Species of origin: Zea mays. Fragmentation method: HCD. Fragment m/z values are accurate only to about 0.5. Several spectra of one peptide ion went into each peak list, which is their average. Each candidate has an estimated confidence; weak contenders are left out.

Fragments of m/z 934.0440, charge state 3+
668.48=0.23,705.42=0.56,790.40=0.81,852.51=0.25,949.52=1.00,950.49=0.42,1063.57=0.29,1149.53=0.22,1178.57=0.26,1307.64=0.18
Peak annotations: {"705.42": "y_9", "852.51": "y_10", "949.52": "y_11", "1063.57": "y_12", "1178.57": "y_13", "1307.64": "y_14", "790.40": "b_6", "668.48": "b_11++", "1149.53": "b_9 or b_20++", "950.49": "y_11 iso1"}
Possible sequences:
1) [Acetyl]-M[Oxidation]HHDPNPFDEGSAEDNPFSN[Deamidated]GGAGGGK (prob. 0.90)
Calculated mass: 2799.1103 Da; Bond coverage: 8 of 26; Residues whose order the peaks leave open: M1-N6, P7-G11, S12-A13, S19-K27